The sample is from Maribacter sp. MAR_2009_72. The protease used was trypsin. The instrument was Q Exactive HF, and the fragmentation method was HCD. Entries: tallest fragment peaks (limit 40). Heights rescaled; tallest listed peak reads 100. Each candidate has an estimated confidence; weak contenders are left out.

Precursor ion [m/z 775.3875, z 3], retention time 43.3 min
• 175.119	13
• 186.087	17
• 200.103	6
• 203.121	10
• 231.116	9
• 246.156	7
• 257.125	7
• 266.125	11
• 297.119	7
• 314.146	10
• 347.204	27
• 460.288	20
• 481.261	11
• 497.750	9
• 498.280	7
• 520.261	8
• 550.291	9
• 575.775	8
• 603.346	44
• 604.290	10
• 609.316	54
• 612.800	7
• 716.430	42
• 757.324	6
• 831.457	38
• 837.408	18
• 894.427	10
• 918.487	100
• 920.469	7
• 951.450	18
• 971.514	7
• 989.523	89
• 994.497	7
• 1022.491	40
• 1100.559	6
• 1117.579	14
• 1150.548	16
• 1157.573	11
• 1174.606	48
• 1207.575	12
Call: VMIHQPMGGAQGQASDIE(me)ITAR, probability 90%
Modifications: methylation on E18; Molecular formula: C97H162N30O32S2; Theoretical neutral mass: 2323.1413 Da; Precursor error: -0.3 ppm; Share of listed intensity explained: 93%; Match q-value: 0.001; Source protein: ATP-dependent Clp protease proteolytic subunit (clpP, A0A223V368); Observed mass: 2323.141 Da; Order taken from the database: V1-M2, I3-H4, P6-M7
Fragment matches: 175.119: y1 | 246.156: y2 | 347.204: y3 | 460.288: y4 | 603.346: y5 | 716.430: y6 | 831.457: y7 | 918.487: y8 | 989.523: y9 | 1117.579: y10 | 1174.606: y11 | 231.116: b2 | 481.261: b4 | 609.316: b5 | 837.408: b7 | 894.427: b8 | 951.450: b9 | 1022.491: b10 | 1150.548: b11 | 575.775: b11²⁺ | 1207.575: b12 | 604.290: b12²⁺ | 971.514: y9-H2O | 1100.559: y10-NH3 | 550.291: y10-H2O²⁺ | 1157.573: y11-NH3 | 203.121: a2 | 994.497: a10 | 186.087: int QG | 200.103: int AQ | 257.125: int GAQ | 266.125: int HQ | 314.146: int QGQ